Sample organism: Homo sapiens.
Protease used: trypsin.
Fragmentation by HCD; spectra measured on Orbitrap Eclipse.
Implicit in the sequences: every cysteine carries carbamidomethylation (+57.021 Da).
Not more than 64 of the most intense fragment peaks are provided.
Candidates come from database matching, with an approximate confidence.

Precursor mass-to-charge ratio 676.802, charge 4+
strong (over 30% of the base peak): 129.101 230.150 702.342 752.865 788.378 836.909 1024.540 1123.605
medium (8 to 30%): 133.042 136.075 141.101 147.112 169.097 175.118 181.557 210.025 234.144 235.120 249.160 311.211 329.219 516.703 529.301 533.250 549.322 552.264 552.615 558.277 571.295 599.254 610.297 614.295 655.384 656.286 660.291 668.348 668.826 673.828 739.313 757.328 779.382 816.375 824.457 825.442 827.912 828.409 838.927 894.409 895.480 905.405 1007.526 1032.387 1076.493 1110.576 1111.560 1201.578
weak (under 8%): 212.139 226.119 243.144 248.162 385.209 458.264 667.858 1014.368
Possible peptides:
  PHGSYGGTCDPATGQCSCRPGVGGLR [90%]
Modifications: only the fixed ones; Matched intensity: 41%; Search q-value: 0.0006; Protein: Agrin (AGRN, O00468); Location: 797-822; Taxon: Homo sapiens
Annotation: {"836.909": "y16^2", "752.865": "y14^2", "702.342": "y13^2", "788.378": "y15^2", "558.277": "y16^3", "1032.387": "b10", "894.409": "y17^2", "828.409": "y16-H2O^2 iso1", "136.075": "immonium Y", "516.703": "b10^2", "656.286": "b7", "175.118": "y1", "827.912": "y16-H2O^2", "655.384": "y7", "133.042": "immonium C(cam)", "235.120": "b2", "757.328": "b8", "779.382": "y15-H2O^2", "673.828": "y12^2", "739.313": "b8-H2O", "1201.578": "y11-NH3", "599.254": "b6", "1014.368": "b10-H2O"}